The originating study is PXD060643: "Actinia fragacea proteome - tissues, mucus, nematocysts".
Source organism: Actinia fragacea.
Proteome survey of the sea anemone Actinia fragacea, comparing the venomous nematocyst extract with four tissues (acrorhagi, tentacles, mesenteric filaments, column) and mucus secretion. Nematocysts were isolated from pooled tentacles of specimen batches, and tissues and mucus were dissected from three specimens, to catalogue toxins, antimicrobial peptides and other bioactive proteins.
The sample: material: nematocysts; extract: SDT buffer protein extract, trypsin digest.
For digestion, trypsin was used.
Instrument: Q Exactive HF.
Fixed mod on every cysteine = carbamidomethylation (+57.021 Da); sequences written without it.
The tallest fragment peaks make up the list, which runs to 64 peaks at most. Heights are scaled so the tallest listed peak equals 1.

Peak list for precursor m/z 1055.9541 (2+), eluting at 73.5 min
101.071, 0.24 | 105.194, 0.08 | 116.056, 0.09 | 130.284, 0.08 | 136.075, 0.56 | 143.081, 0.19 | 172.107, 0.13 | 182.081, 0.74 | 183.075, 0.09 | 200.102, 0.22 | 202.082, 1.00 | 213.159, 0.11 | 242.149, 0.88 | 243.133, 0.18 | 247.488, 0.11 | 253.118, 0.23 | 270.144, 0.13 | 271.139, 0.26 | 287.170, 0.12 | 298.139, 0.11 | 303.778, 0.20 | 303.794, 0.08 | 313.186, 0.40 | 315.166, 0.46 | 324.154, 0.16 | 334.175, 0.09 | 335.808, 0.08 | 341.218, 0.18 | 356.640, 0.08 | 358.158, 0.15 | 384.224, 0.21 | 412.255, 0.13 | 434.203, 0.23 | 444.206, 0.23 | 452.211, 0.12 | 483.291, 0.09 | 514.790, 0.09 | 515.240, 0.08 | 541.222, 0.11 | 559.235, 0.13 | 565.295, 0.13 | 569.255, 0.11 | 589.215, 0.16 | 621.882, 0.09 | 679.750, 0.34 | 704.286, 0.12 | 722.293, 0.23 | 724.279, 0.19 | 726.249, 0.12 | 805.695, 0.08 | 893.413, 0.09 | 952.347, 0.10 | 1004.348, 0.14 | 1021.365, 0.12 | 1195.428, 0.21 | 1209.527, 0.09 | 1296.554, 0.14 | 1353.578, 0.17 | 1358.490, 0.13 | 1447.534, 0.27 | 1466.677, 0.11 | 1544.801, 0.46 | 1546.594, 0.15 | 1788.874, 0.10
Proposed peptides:
  SNIEDYDDSSSYAVLQAAY | confident, 99%
Calculated mass: 2109.9015 Da; Matched intensity: 71%; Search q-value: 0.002; Observed mass: 2109.894 Da; Cleavage: one end was not made by the enzyme; Residues whose order the peaks leave open: S1-N2, S9-A13
Peak annotations:
202.082 → b2
242.149 → internal LQ
182.081 → y1
136.075 → immonium Y
315.166 → b3
313.186 → internal LQA
1447.534 → b13
271.139 → internal QAA
101.071 → immonium Q
434.203 → y4-H2O
253.118 → y2
444.206 → b4
722.293 → b6
200.102 → internal QA
1195.428 → b11-H2O
384.224 → internal LQAA
143.081 → internal AA
243.133 → internal IE
341.218 → internal VLQ
324.154 → y3
1546.594 → b14
358.158 → internal IED
565.295 → y5
172.107 → internal QA-CO
559.235 → b5
412.255 → internal AVLQ
1358.490 → b12-H2O
287.170 → a3
452.211 → y4
704.286 → b6-H2O
1021.365 → b9-H2O
541.222 → b5-H2O
298.139 → b3-NH3
213.159 → internal VL
952.347 → b8
334.175 → internal YAV